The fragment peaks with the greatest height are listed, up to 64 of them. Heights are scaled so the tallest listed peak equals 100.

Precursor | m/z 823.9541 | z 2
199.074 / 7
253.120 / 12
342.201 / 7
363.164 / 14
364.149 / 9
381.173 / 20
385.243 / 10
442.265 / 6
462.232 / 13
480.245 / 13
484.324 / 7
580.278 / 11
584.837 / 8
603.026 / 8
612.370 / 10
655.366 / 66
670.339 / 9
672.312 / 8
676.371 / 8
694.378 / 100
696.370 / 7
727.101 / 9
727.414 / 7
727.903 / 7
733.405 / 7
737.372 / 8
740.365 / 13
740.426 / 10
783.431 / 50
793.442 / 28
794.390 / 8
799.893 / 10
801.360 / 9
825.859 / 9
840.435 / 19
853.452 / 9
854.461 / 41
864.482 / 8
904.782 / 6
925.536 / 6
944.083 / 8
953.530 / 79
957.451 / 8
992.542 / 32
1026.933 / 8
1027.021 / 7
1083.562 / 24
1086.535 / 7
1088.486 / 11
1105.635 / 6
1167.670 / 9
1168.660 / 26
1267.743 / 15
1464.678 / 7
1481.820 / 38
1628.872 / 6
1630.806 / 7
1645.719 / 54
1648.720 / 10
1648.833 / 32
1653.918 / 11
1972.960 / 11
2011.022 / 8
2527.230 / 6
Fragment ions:
253.120: y2 +SF
381.173: y3 +Q
480.245: y4 +V
694.378: y5 +K[hydroxyisobutyryl]
793.442: y6 +V
864.482: y7 +A
992.542: y8 +Q
1105.635: y9 +I
342.201: b3 +LLD
655.366: b6 +EAI
783.431: b7 +Q
854.461: b8 +A
953.530: b9 +V
1167.670: b10 +K[hydroxyisobutyryl]
1481.820: b13 +VQS
363.164: y3-H2O
364.149: y3-NH3
462.232: y4-H2O
676.371: y5-H2O
925.536: a9
385.243: int. AVK[hydroxyisobutyryl]
442.265: int. K[hydroxyisobutyryl]VQ
ID: LLDEAIQAVK[hydroxyisobutyryl]VQSF (prob. 90%)
Elemental formula: C75H123N17O24 | Monoisotopic mass: 1645.8927 Da | Mass error: +0.6 ppm | Cleavages seen: 10 of 13 | Source protein: Vacuolar protein sorting-associated protein 35 (Vps35, Q9EQH3) | Residues: 15-28 | Protein's organism: Mus musculus | Measured neutral mass: 1645.894 Da | Peptide ends: one end was not made by the enzyme

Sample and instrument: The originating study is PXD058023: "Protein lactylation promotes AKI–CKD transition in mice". The material is from Mus musculus. The sample: material: kidney. The digest was prepared with trypsin. Tandem mass spectra were obtained on timsTOF Pro. Fragments with a clear isotope pattern were recalculated as singly charged ions.